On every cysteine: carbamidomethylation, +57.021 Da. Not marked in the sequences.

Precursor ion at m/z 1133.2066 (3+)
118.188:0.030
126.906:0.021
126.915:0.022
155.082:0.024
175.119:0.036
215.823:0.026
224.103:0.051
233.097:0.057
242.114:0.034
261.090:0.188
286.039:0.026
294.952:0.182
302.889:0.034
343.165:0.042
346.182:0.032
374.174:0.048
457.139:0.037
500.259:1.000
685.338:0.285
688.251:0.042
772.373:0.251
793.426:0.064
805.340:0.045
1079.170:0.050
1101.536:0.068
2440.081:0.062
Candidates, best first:
- MEIPGSMPPLIQEMLENSEGLDTLSGQPGGGGR, very likely
Theoretical neutral mass: 3396.6000 Da
Precursor error: -0.6 ppm
Source protein: Retinoic acid receptor alpha (RARA, P10276)
Protein positions: 400-432
Neutral mass: 3396.598 Da
Residues whose order the peaks leave open: M1-E2, P4-L21, D22-L24, G26-Q27, P28-G29
Peak annotations: 155.082 int. PG, 175.119 y1, 224.103 int. PGS-H2O, 233.097 a2, 242.114 int. PGS, 261.090 b2, 346.182 y4, 374.174 b3, 500.259 y6, 685.338 y8, 772.373 y9, 1101.536 y12

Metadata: Biological source: Homo sapiens. Enzyme: trypsin. Spectra were acquired by HCD fragmentation.